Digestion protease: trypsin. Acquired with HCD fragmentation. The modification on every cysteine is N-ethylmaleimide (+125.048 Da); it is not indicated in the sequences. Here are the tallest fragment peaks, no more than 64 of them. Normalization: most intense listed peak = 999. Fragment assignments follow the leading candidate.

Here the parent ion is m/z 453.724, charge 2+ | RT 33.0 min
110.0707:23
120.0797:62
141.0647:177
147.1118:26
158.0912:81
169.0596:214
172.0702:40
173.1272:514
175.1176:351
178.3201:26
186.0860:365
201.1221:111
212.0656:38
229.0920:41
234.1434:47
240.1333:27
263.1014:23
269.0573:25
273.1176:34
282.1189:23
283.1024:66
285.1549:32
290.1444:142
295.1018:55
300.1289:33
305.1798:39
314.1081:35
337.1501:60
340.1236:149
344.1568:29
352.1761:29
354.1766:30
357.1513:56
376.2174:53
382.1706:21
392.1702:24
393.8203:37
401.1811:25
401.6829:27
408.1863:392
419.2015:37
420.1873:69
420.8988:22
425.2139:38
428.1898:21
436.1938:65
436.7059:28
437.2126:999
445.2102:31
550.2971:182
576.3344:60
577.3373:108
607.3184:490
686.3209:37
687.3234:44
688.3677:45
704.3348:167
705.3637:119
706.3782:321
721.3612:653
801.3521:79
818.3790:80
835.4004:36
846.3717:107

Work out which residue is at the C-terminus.
Arginine (R).

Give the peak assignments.
437.2126 -> y3, 721.3612 -> y6, 607.3184 -> y5, 186.0860 -> b2, 175.1176 -> y1, 169.0596 -> b2-NH3, 550.2971 -> y4, 704.3348 -> y6-NH3, 340.1236 -> b4-NH3, 290.1444 -> y2, 158.0912 -> a2, 818.3790 -> y7-NH3, 420.1873 -> y3-NH3, 283.1024 -> b3-NH3, 120.0797 -> imm. F, 357.1513 -> b4, 229.0920 -> int(NN), 172.0702 -> int(NG), 419.2015 -> y3-H2O, 835.4004 -> y7, 273.1176 -> y2-NH3, 300.1289 -> b3, 285.1549 -> int(NGI), 445.2102 -> parent-NH3++, 352.1761 -> y6-H2O++, 282.1189 -> b3-H2O, 263.1014 -> int(FD)

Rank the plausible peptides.
ANNGIFDR (0.99)

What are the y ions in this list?
y1, y2, y3, y4, y5, y6 and y7.

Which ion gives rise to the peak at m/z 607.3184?
m/z 607.3184 = y5; the last 5 residues (GIFDR), charge 1+.

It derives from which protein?
BY PROTMAP: gi|647398784|emb|CDR43018.1| RHTO0S07e06656g1_1 [Rhodosporidium toruloides] (FGENESH: predicted gene_7.206, A0A0K3CHK0, Rhodotorula toruloides), residues 290 to 297 (shared; other genes: 2).

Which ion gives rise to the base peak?
m/z 437.2126 is labelled y3, which refers to the last 3 residues (FDR), charge 1+.